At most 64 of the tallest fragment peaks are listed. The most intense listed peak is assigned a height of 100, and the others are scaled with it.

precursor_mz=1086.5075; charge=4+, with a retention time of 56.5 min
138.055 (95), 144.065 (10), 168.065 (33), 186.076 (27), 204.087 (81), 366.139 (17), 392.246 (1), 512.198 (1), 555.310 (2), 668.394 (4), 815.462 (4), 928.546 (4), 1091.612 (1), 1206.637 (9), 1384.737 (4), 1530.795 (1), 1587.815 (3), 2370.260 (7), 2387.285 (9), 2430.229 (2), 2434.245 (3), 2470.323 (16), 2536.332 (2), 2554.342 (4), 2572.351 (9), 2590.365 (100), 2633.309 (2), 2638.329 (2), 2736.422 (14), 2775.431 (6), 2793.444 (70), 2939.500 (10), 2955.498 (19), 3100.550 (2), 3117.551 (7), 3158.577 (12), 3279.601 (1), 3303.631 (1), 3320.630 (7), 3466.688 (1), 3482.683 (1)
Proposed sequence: (+304.21)-SYIFIYDGNK(+304.21)NSTTR, glycosylated (about 1956 Da of glycan, composition uncertain)
Reliability: highly likely
Measured neutral mass: 4342.001 Da
Ion assignments: 138.055 = HexNAc fragment oxonium | 144.065 = HexNAc fragment oxonium | 168.065 = HexNAc-2H2O oxonium | 186.076 = HexNAc-H2O oxonium | 204.087 = HexNAc oxonium | 366.139 = HexHexNAc oxonium | 392.246 = b1 | 512.198 = HexHexNAcFuc oxonium | 555.310 = b2 | 668.394 = b3 | 815.462 = b4 | 928.546 = b5 | 1091.612 = b6 | 1206.637 = b7 | 2387.285 = Y0 | 2590.365 = Y1 | 2736.422 = Y1+Fuc | 2793.444 = Y2 | 2939.500 = Y2+Fuc | 2955.498 = Y3 | 3117.551 = Y4 | 3279.601 = Y5

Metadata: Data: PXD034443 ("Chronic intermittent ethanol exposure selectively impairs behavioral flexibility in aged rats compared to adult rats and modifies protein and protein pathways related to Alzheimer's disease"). In terms of species, the sample is from Rattus norvegicus. Recorded for this sample: material: hippocampus; time: young adult (8 weeks old at start); tmt mix: ethanol gavage and water gavage rats; fraction: 13. Proteins were digested with trypsin. Mass spectrometer used: Q Exactive HF.